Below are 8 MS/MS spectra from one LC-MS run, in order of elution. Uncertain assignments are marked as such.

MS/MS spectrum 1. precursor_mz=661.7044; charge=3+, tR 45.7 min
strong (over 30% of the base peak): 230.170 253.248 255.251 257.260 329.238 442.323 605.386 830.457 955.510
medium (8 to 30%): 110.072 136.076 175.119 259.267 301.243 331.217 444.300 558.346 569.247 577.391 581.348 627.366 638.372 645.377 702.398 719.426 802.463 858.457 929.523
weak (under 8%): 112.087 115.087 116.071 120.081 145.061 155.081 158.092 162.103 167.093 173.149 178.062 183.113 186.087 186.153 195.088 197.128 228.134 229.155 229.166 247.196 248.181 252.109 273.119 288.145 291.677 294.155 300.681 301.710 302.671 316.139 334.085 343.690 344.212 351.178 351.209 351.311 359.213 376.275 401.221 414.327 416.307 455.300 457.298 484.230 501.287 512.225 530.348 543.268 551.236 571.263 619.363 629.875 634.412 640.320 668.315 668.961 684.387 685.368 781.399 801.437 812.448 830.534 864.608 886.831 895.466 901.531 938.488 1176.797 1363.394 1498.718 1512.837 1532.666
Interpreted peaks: 175.119 y1, 581.348 y5, 638.372 y6, 801.437 y7, 401.221 y7++, 858.457 y8, 955.510 y9, 331.217 b1, 444.300 b2, 558.346 b3, 645.377 b4, 702.398 b5, 830.457 b6, 929.523 b7, 158.092 y1-NH3, 938.488 y9-NH3, 627.366 b4-H2O, 684.387 b5-H2O, 685.368 b5-NH3, 812.448 b6-H2O, 416.307 a2, 530.348 a3, 802.463 a6, 901.531 a7, 252.109 internal GHG, 273.119 internal SGQ, 294.155 internal HGV, 351.178 internal GHGV, 512.225 internal PGYGH, 569.247 internal PGYGHG, 110.072 immonium H, 112.087 immonium R-NH3, 136.076 immonium Y, 230.170 intact tag
Plausible peptides:
* (+229.16)-TLNSGQVVPGYGHGVLR (0.99)
Backbone bonds with an ion: 13 of 16; Protein match: Citrate synthase (KIW84_013593, A0A9D5GYC5); Residues: 342-358; Species: Pisum sativum

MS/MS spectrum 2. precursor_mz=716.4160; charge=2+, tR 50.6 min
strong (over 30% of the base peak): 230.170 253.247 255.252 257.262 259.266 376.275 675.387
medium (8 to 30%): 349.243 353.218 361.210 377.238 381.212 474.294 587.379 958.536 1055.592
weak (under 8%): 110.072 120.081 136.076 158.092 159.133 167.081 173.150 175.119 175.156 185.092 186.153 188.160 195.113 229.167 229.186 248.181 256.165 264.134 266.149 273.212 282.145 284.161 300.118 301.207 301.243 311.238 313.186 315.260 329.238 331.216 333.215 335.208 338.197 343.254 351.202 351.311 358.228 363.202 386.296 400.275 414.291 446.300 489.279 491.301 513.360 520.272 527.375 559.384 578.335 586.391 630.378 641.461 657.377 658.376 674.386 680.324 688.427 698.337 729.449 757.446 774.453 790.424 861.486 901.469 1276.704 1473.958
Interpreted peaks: 376.275 y1, 491.301 y2, 578.335 y3, 675.387 y4, 338.197 y4++, 774.453 y5, 861.486 y6, 958.536 y7, 1055.592 y8, 377.238 b1, 474.294 b2, 658.376 b4, 757.446 b5, 657.377 y4-H2O, 349.243 a1, 446.300 a2, 630.378 a4, 729.449 a5, 264.134 internal PPS-H2O, 266.149 internal PSV-H2O, 282.145 internal PPS, 284.161 internal PSV, 300.118 internal PSD, 381.212 internal PPSV, 120.081 immonium F, 230.170 intact tag
Plausible peptides:
* (+229.16)-FPPSVPSDK(+229.16) (0.99)
Backbone bonds with an ion: 8 of 8

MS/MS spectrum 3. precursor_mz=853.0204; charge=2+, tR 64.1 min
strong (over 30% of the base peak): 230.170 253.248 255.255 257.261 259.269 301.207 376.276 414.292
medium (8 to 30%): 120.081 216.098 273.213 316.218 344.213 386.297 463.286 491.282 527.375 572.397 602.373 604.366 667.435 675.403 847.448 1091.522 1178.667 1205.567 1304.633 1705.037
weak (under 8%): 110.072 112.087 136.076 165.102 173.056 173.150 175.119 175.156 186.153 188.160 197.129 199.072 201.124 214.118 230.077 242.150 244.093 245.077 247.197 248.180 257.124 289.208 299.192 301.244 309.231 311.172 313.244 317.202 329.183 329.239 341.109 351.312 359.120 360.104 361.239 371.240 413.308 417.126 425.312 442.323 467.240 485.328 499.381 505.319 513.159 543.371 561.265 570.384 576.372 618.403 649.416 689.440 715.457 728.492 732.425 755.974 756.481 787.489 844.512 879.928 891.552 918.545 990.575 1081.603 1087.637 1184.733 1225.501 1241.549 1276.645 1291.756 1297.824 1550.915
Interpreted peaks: 376.276 y1, 505.319 y2, 618.403 y3, 689.440 y4, 918.545 y6, 1081.603 y7, 1178.667 y8, 1291.756 y9, 301.207 b1, 414.292 b2, 527.375 b3, 787.489 b5, 1087.637 b8, 273.213 a1, 386.297 a2, 499.381 a3, 844.512 parent-NH3++, 1705.037 parent, 561.265 internal PYTQA, 136.076 immonium Y, 230.170 intact tag
Plausible peptides:
* (+229.16)-AILPYTQALEK(+229.16) (0.99)
Backbone bonds with an ion: 9 of 10; Protein match: Glucose-6-phosphate isomerase (KIW84_011990, A0A9D5BGD5); Residues: 349-359; Species: Pisum sativum

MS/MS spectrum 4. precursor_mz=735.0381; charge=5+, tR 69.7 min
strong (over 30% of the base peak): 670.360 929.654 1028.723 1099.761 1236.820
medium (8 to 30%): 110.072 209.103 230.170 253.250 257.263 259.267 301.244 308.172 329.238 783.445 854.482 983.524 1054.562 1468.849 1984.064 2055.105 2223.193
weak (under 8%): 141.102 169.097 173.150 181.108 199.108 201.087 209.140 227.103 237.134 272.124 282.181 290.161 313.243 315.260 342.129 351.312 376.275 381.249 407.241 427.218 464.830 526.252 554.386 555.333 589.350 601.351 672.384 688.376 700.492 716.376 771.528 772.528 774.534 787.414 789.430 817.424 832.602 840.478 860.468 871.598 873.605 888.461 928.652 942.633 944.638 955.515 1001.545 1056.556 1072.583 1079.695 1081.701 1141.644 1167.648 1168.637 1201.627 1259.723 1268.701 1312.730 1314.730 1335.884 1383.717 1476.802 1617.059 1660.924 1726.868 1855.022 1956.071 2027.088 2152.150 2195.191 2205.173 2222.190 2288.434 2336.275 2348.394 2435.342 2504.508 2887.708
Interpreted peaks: 376.275 y1, 832.602 y3, 929.654 y4, 1028.723 y5, 1099.761 y6, 1236.820 y7, 1335.884 y8, 1617.059 y11, 2288.434 y15, 2504.508 y17, 329.238 b1, 555.333 b3, 670.360 b4, 783.445 b5, 854.482 b6, 983.524 b7, 1054.562 b8, 1167.648 b9, 1268.701 b10, 1383.717 b11, 1855.022 b13, 1984.064 b14, 2055.105 b15, 2152.150 b16, 2223.193 b17, 2336.275 b18, 1168.637 b18++, 2435.342 b19, 2205.173 b17-H2O, 301.244 a1, 1956.071 a14, 2195.191 a17, 141.102 internal AP-CO, 169.097 internal AP, 181.108 internal HA-CO, 199.108 internal PE-CO, 201.087 internal AE, 209.103 internal HA, 209.140 internal VH-CO, 227.103 internal PE, 237.134 internal VH, 272.124 internal AEA, 282.181 internal PAI, 308.172 internal VHA, 342.129 internal PED, 381.249 internal PAIV, 407.241 internal VHAV, 526.252 internal PEDLA, 554.386 internal PVK(+229.16), 589.350 internal PAIVHA, 601.351 internal NK(+229.16)E, 672.384 internal NK(+229.16)EA, 716.376 internal DNK(+229.16)E, 110.072 immonium H, 230.170 intact tag
Plausible peptides:
* (+229.16)-VPEDLAEAITDNK(+229.16)EAPAIVHAVPVK(+229.16)K(+229.16) (0.99)
Backbone bonds with an ion: 22 of 25; Protein match: Cupin type-1 domain-containing protein (KIW84_024656, A0A9D5BCZ9); Residues: 192-217; Species: Pisum sativum

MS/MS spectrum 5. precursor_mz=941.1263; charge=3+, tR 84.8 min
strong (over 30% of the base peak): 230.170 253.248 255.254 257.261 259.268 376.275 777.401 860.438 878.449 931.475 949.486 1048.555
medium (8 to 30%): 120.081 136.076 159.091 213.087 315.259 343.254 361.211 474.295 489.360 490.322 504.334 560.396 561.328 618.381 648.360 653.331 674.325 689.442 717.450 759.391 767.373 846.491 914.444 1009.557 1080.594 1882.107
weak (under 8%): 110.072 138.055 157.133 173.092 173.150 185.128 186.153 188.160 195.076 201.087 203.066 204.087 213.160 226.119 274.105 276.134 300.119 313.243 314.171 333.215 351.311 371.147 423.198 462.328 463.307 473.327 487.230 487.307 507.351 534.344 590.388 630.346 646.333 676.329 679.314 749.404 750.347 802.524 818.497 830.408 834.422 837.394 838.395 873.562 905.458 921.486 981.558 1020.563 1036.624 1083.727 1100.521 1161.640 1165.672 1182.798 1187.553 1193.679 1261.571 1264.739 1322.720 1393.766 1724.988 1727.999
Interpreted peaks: 376.275 y1, 504.334 y2, 653.331 y3, 767.373 y4, 914.444 y5, 1100.521 y6, 1187.553 y7, 361.211 b1, 474.295 b2, 561.328 b3, 648.360 b4, 777.401 b5, 878.449 b6, 949.486 b7, 1048.555 b8, 1161.640 b9, 487.307 y2-NH3, 750.347 y4-NH3, 630.346 b4-H2O, 759.391 b5-H2O, 860.438 b6-H2O, 931.475 b7-H2O, 333.215 a1, 749.404 a5, 921.486 a7, 1020.563 a8, 157.133 internal IA-CO, 173.092 internal TA, 185.128 internal IA, 201.087 internal AE, 203.066 internal DS, 213.160 internal VI, 274.105 internal TGD, 314.171 internal IAE, 120.081 immonium F, 159.091 immonium W, 230.170 intact tag
Plausible peptides:
* [+229.1629]-MLSSETAVIAETGDSWFNC[+45.9877]QK[+229.1629] (0.90)

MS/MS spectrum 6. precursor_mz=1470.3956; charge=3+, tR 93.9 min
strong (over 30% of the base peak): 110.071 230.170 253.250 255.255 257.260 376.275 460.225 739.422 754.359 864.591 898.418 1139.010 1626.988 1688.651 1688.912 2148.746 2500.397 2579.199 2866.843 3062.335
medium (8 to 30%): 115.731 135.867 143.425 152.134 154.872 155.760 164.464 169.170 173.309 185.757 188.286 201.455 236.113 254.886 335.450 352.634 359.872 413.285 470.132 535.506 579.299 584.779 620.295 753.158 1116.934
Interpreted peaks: 376.275 y1, 739.422 y4, 460.225 b2, 754.359 b4, 898.418 b6, 579.299 a3, 110.071 immonium H, 230.170 intact tag
Plausible peptides:
* (+229.16)-DDFFSGQAAALAGGTTM(+15.99)HIDFAIPIDGSLTAGFEAYEK(+229.16) (0.60)
* something else (0.40)

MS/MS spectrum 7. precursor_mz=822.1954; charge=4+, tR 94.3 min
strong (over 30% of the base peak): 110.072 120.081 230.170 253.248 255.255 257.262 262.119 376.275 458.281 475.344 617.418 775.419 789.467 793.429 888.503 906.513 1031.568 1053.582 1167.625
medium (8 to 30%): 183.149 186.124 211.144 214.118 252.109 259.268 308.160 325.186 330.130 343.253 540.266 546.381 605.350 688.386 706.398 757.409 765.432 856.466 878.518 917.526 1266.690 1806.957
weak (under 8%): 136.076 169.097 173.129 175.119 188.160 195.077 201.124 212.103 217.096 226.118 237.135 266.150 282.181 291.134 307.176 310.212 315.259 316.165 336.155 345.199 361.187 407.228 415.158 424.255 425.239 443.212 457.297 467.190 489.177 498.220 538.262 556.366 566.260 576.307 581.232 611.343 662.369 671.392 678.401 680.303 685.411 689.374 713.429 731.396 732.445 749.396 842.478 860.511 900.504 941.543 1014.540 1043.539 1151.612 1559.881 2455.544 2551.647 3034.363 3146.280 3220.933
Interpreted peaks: 376.275 y1, 475.344 y2, 546.381 y3, 617.418 y4, 732.445 y5, 789.467 y6, 917.526 y7, 1031.568 y8, 1806.957 y15, 343.253 b1, 458.281 b2, 605.350 b3, 706.398 b4, 793.429 b5, 906.513 b6, 1053.582 b7, 1167.625 b8, 1266.690 b9, 900.504 y7-NH3, 1014.540 y8-NH3, 576.307 y9-NH3++, 688.386 b4-H2O, 775.419 b5-H2O, 888.503 b6-H2O, 315.259 a1, 678.401 a4, 765.432 a5, 878.518 a6, 173.129 internal SI-CO, 183.149 internal PI-CO, 186.124 internal NV-CO, 201.124 internal SI, 211.144 internal PI, 212.103 internal NP, 214.118 internal NV, 237.135 internal VH, 252.109 internal HN, 262.119 internal FN, 310.212 internal PIV, 325.186 internal NPI, 330.130 internal VDD, 336.155 internal FTS, 361.187 internal FNV, 415.158 internal NQGD, 424.255 internal VNPI, 425.239 internal PIVD, 443.212 internal IVDD, 467.190 internal DDVH, 540.266 internal PIVDD, 110.072 immonium H, 120.081 immonium F, 230.170 intact tag
Plausible peptides:
* (+229.16)-IDFTSIFNVVNPIVDDVHNQGDAAVK(+229.16) (0.99)
Backbone bonds with an ion: 18 of 25; Protein match: Histidinol dehydrogenase, chloroplastic (KIW84_014580, A0A9D5BNL5); Residues: 69-94; Species: Pisum sativum

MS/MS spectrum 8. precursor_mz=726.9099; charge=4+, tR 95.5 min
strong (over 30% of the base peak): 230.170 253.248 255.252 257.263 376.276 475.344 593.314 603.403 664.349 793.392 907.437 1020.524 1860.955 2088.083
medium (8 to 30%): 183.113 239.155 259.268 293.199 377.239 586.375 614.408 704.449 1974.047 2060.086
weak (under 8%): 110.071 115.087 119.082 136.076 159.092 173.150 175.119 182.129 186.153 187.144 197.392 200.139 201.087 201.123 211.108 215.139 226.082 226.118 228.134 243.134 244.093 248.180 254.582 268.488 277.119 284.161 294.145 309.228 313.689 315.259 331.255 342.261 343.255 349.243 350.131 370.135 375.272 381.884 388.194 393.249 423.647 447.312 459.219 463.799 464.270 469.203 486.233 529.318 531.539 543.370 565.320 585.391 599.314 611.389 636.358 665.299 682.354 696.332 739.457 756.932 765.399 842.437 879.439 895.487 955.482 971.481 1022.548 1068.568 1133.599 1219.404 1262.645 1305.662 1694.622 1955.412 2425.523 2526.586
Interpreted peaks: 376.276 y1, 475.344 y2, 603.403 y3, 704.449 y4, 377.239 b1, 464.270 b2, 593.314 b3, 664.349 b4, 793.392 b5, 907.437 b6, 1020.524 b7, 1133.599 b8, 1262.645 b9, 1860.955 b14, 1974.047 b15, 2088.083 b16, 585.391 y3-H2O, 586.375 y3-NH3, 756.932 y11-NH3++, 349.243 a1, 565.320 a3, 636.358 a4, 765.399 a5, 879.439 a6, 2060.086 a16, 187.144 internal LT-CO, 200.139 internal NL-CO, 201.087 internal EA, 215.139 internal LT, 226.082 internal EN-H2O, 228.134 internal NL, 243.134 internal LE, 244.093 internal EN, 486.233 internal VRDD, 230.170 intact tag
Plausible peptides:
* (+229.16)-FSEAENLLEIVRDDLNLTQVK(+229.16) (0.99)
Backbone bonds with an ion: 16 of 20; Protein match: Uncharacterized protein (KIW84_074098, A0A9D4VSV0); Residues: 723-743; Species: Pisum sativum

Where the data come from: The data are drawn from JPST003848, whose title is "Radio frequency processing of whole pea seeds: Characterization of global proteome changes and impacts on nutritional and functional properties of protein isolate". Biological source: Lathyrus oleraceus subsp. oleraceus. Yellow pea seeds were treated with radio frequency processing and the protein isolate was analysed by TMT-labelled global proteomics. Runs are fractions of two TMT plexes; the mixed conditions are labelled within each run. Sample details: material: seed protein isolate. Proteins were cut into peptides with trypsin. Spectra from Q Exactive.